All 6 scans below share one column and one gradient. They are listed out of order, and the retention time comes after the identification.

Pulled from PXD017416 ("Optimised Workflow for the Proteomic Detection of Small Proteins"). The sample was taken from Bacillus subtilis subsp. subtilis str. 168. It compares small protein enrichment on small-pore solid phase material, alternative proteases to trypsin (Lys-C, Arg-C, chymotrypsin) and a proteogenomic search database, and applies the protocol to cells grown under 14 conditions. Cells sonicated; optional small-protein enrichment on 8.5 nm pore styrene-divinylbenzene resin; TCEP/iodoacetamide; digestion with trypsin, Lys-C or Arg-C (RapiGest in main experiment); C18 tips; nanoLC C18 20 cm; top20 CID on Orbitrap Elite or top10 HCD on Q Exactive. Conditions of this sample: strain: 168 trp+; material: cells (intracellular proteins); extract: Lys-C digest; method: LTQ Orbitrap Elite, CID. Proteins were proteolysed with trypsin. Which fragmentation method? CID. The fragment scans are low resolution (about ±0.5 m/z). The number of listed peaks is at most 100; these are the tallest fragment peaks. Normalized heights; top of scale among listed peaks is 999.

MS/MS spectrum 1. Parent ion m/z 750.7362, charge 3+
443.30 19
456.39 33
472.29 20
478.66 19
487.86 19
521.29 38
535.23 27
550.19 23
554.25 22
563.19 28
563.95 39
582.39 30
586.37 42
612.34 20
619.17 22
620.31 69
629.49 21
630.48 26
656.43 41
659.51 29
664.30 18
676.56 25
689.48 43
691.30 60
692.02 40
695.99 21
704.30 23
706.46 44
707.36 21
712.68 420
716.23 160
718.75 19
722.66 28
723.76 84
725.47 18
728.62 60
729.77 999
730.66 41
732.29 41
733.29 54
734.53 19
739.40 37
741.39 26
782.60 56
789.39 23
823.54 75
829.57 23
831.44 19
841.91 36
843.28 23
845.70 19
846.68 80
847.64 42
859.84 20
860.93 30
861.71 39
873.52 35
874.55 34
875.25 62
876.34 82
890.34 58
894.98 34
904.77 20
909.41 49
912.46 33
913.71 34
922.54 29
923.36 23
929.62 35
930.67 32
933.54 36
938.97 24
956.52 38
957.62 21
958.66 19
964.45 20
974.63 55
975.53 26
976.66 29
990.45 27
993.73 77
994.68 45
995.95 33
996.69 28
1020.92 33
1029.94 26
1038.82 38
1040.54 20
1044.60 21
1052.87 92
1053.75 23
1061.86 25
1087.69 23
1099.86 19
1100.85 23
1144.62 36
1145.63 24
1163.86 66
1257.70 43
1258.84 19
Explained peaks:
  676.56 y5
  846.68 y7 +GL
  993.73 y8 +F
  1163.86 y10 +GL
  712.68 y19^3
  873.52 b8
  974.63 b9 +T
  1087.69 b10 +I
  1144.62 b11 +G
  1257.70 b12 +L
  1052.87 b19^2
  956.52 b9-H2O
  847.64 y7 isotope
  957.62 b9-H2O isotope
  975.53 b9 isotope
  994.68 y8 isotope
  1145.63 b11 isotope
  1258.84 b12 isotope
ID: DRAEASNETIGLFGLLRM(ox)LK (confidence 0.99)
Recorded at 53.9 min

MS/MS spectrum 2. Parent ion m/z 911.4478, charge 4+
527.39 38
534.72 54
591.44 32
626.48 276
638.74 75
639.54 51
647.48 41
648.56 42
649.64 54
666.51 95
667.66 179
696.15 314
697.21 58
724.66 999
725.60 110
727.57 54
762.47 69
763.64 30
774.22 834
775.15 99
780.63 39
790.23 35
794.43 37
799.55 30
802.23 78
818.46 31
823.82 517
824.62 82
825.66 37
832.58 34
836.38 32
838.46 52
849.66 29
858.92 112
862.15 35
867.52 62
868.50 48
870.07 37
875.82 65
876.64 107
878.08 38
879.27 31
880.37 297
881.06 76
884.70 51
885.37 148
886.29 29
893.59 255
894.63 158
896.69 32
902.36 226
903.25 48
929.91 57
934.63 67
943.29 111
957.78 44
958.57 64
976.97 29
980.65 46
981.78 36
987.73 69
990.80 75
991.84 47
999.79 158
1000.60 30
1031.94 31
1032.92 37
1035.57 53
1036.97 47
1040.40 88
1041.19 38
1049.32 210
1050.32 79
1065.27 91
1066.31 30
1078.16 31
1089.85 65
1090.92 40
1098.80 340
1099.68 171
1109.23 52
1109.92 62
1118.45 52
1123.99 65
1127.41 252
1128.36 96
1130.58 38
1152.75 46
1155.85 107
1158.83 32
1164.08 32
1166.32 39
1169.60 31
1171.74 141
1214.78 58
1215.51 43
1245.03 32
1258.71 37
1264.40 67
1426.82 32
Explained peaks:
  893.59 y8
  980.65 y9 +S
  667.66 y14^2
  696.15 y15^2 +G
  724.66 y16^2 +G
  774.22 y17^2 +V
  823.82 y18^2 +V
  880.37 y19^2 +L
  836.38 b9
  943.29 b18^2
  999.79 b19^2 +L
  1049.32 b20^2 +V
  1098.80 b21^2 +V
  1127.41 b22^2 +G
  1155.85 b23^2 +G
  876.64 y8-NH3
  1040.40 b20-H2O^2 or b20-NH3^2
  894.63 y8 isotope
  981.78 y9 isotope
ID: MGSGTDASEFADKEPFDVLVVGGGPAGASAAIYTARK (confidence 0.98)
Recorded at 49.2 min

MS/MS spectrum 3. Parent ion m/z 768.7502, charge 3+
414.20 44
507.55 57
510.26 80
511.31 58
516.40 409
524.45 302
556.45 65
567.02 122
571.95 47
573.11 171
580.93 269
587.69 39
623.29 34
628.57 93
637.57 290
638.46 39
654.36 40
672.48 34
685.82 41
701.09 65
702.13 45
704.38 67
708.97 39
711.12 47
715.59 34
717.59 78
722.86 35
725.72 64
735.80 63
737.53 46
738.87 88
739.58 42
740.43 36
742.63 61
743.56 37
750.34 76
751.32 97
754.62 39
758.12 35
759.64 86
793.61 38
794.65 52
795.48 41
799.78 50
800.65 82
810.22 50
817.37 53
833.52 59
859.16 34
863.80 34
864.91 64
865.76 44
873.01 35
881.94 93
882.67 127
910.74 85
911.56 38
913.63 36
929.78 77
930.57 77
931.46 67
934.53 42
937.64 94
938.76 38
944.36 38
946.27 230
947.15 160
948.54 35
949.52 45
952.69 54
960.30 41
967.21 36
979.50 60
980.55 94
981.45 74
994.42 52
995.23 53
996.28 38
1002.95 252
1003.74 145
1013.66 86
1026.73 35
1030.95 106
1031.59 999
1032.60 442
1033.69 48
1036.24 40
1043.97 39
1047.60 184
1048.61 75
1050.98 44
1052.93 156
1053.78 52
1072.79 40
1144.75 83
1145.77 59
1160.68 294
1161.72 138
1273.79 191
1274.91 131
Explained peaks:
  704.38 y6
  833.52 y7 +E
  934.53 y8 +T
  1031.59 y9 +P
  516.40 y9^2
  1144.75 y10 +L
  573.11 y10^2
  800.65 y14^2
  881.94 y15^2 +Y
  1002.95 y17^2 +IE
  1052.93 y18^2 +V
  1047.60 b9
  1160.68 b10 +I
  580.93 b10^2
  1273.79 b11 +L
  637.57 b11^2
  937.64 y16-H2O^2
  628.57 b11-H2O^2
  524.45 b9^2 or b5-H2O
  1032.60 y9 isotope
  1048.61 b9 isotope
  1145.77 y10 isotope
  1161.72 b10 isotope
  1274.91 b11 isotope
ID: VTVIEYADRILPTEDLEISK (confidence 0.98)
Recorded at 53.7 min

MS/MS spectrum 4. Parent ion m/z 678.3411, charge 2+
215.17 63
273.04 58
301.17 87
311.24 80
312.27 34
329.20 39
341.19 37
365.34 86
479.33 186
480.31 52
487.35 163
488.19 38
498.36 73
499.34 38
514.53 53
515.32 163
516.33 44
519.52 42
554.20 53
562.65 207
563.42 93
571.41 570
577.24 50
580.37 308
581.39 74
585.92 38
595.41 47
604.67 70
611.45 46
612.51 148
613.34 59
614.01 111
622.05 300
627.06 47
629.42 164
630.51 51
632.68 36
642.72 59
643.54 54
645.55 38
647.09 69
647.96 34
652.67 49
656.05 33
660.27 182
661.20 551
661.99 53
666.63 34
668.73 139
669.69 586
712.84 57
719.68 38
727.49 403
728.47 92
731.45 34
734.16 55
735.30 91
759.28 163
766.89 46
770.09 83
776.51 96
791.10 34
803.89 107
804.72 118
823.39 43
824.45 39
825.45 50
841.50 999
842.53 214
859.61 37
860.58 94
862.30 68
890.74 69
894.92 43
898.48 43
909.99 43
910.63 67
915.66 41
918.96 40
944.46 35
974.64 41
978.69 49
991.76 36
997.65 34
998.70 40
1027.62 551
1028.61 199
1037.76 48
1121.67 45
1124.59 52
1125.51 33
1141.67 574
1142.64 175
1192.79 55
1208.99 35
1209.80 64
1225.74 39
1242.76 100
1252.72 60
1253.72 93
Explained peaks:
  365.34 y3 +FAK
  479.33 y4 +N
  580.37 y5 +T
  727.49 y6 +F
  841.50 y7 +N
  1027.62 y8 +W
  1141.67 y9 +N
  571.41 y9^2
  1242.76 y10 +T
  622.05 y10^2
  215.17 b2 +IT
  329.20 b3 +N
  515.32 b4 +W
  629.42 b5 +N
  776.51 b6 +F
  1209.80 b10
  1124.59 y9-NH3
  1225.74 y10-NH3
  311.24 b3-H2O
  498.36 b4-NH3
  611.45 b5-H2O
  860.58 b7-NH3
  1121.67 b9-NH3
  301.17 a3
  487.35 a4
  669.69 prec-H2O^2
  480.31 y4 isotope
  516.33 b4 isotope
  581.39 y5 isotope
  630.51 b5 isotope
  728.47 y6 isotope
  842.53 y7 isotope
  1028.61 y8 isotope
  1125.51 y9-NH3 isotope
  1142.64 y9 isotope
ID: ITNWNFTNFAK (confidence 0.99)
Recorded at 40.9 min

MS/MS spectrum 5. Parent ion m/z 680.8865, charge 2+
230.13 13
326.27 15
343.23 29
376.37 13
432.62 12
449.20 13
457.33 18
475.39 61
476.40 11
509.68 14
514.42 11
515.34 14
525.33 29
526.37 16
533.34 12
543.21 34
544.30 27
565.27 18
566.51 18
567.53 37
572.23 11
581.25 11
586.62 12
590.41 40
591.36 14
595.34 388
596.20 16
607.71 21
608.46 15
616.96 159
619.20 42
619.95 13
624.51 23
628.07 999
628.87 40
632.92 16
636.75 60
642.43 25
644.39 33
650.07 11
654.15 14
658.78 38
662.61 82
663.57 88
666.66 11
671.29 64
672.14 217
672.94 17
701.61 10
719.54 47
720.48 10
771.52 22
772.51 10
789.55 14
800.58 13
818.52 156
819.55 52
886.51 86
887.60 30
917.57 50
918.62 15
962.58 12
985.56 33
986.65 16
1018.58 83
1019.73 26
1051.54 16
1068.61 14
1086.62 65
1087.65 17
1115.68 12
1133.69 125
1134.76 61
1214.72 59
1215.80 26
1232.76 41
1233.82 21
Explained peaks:
  475.39 y4
  590.41 y5 +D
  719.54 y6 +E
  818.52 y7 +V
  917.57 y8 +V
  1018.58 y9 +T
  1133.69 y10 +D
  567.53 y10^2
  1232.76 y11 +V
  616.96 y11^2
  343.23 b3 +KVD
  642.43 b6 +TVV
  771.52 b7 +E
  886.51 b8 +D
  985.56 b9 +V
  1086.62 b10 +T
  525.33 b5-H2O
  624.51 b6-H2O
  672.14 prec-H2O^2
  476.40 y4 isotope
  591.36 y5 isotope
  720.48 y6 isotope
  772.51 b7 isotope
  819.55 y7 isotope
  887.60 b8 isotope
  918.62 y8 isotope
  986.65 b9 isotope
  1019.73 y9 isotope
  1087.65 b10 isotope
  1134.76 y10 isotope
  1233.82 y11 isotope
ID: KVDTVVEDVTKK (confidence 0.99)
Recorded at 18.1 min

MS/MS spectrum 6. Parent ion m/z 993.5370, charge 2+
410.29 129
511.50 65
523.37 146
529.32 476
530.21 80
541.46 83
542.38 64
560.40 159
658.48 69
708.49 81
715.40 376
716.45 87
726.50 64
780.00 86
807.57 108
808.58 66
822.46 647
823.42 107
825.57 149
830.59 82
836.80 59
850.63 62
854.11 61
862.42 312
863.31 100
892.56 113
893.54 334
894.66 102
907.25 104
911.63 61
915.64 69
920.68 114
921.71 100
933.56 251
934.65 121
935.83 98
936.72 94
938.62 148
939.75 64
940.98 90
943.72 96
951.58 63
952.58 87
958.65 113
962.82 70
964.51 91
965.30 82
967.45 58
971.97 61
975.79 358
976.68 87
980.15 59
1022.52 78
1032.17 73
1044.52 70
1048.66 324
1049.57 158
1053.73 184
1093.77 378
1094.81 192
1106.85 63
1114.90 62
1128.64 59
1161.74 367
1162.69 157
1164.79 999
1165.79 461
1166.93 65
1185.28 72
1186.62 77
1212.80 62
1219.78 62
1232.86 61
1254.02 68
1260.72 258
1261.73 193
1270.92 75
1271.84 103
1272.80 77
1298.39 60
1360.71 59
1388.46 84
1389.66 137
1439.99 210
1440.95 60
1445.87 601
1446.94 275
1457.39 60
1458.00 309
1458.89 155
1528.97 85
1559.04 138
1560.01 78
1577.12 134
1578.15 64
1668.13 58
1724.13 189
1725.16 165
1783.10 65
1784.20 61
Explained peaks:
  529.32 y5
  658.48 y6 +E
  715.40 y7 +G
  862.42 y8 +F
  933.56 y9 +A
  1048.66 y10 +D
  1161.74 y11 +I
  1260.72 y12 +V
  1445.87 y14 +GQ
  1559.04 y15 +I
  780.00 y15^2
  836.80 y16^2 +L
  541.46 b6
  726.50 b8 +GQ
  825.57 b9 +V
  938.62 b10 +I
  1053.73 b11 +D
  1271.84 b13 +AF
  1458.00 b15 +GE
  1668.13 b17 +PL
  1783.10 b18 +D
  511.50 y5-H2O
  410.29 b5-H2O
  523.37 b6-H2O
  708.49 b8-H2O
  807.57 b9-H2O
  920.68 b10-H2O
  1106.85 b12-H2O
  1439.99 b15-H2O
  530.21 y5 isotope
  716.45 y7 isotope
  863.31 y8 isotope
  934.65 y9 isotope
  939.75 b10 isotope
  1049.57 y10 isotope
  1162.69 y11 isotope
  1261.73 y12 isotope
  1272.80 b13 isotope
  1446.94 y14 isotope
  1458.89 b15 isotope
  1560.01 y15 isotope
  1784.20 b18 isotope
ID: VGTGLIGQVIDAFGEPLDGK (confidence 0.90)
Recorded at 64.7 min